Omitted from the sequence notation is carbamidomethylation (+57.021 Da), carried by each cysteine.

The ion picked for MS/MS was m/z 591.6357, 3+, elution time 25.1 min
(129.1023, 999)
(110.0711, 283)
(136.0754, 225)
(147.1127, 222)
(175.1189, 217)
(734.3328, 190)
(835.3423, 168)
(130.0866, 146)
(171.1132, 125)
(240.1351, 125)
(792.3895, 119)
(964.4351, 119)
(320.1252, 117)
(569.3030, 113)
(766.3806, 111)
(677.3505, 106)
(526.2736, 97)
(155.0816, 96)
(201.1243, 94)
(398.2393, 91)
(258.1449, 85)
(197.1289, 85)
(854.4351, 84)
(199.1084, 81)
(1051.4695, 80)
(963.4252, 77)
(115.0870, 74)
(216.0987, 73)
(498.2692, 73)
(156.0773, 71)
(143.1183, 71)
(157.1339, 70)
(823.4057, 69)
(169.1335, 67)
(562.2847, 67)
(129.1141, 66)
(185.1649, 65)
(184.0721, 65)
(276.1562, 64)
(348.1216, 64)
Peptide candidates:
1. KLDGTPVVKGDEEEEK (confidence 90%)
Modified residues: none
Molecular formula: C75H125N19O30
Intensity explained: 32%
Cleavages seen: 4 of 15
From protein: Dynein axonemal light chain 1 (DNAL1, G1SSQ9)
Precursor neutral mass: 1771.885 Da
Residues whose order the peaks leave open: K1-T5, P6-V8, K9-E14
Fragment matches: {"y1": 147.1127, "y2": 276.1562, "y8": 963.4252, "b5^2": 258.1449, "y1-H2O": 129.1023, "y1-NH3": 130.0866, "b4-NH3^2": 199.1084}

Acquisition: Species of origin: Oryctolagus cuniculus. Sample details: material: brain-derived extracellular vesicles. enzyme=trypsin. The peptides were measured on Orbitrap Exploris 240.